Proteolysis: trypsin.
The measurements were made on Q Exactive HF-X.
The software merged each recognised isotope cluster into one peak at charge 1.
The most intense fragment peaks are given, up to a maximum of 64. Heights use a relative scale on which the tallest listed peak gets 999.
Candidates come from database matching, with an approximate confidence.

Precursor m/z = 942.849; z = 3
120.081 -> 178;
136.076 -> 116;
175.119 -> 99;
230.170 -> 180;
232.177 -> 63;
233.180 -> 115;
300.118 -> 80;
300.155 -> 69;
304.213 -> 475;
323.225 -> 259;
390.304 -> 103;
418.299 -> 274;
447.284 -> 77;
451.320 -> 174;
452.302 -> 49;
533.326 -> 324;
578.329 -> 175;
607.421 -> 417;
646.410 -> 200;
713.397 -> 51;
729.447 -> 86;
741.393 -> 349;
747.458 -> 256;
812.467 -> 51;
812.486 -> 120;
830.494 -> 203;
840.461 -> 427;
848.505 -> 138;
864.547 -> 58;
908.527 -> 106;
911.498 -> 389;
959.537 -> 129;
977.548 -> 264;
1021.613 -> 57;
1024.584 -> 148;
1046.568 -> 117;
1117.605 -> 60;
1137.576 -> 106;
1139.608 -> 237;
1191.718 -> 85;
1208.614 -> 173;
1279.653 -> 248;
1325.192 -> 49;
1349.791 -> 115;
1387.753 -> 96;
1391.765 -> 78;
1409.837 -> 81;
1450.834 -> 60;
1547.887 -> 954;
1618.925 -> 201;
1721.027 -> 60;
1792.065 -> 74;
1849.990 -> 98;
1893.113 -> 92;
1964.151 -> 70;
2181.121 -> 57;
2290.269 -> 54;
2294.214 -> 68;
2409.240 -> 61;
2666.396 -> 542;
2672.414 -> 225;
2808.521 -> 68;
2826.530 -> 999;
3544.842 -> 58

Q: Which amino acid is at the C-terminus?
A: R, arginine.

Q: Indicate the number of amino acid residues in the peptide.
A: A total of 20 residues.

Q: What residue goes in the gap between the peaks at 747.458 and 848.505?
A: That is a gap of 101.047, so it matches threonine (T) (residue mass 101.048).

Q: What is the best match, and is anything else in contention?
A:
1) [TMTpro]-LDLTTEC[Carbamidomethyl]AAPTGTGLIWDK[TMTpro]R (confidence 0.99)

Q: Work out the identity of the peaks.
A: y1 at 175.12 | y2^2+ at 304.21 | a1 at 390.30 | b1 at 418.30 | b2 at 533.33 | y2 at 607.42 | b3 at 646.41 | b4-H2O at 729.45 | b4 at 747.46 | b5-H2O at 830.49 | b5 at 848.51 | y4 at 908.53 | b6-H2O at 959.54 | b6 at 977.55 | y5 at 1021.61 | b7 at 1137.58 | y7 at 1191.72 | b8 at 1208.61 | b9 at 1279.65 | y9 at 1349.79 | y10 at 1450.83 | y11 at 1547.89 | y12 at 1618.93 | y14 at 1849.99 | y17 at 2181.12 | y18 at 2294.21 | y19 at 2409.24 | prec at 2826.53

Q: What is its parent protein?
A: Protein deacetylase HDAC6 (HDAC6, A0A9F2MWQ9), residues 108 to 127.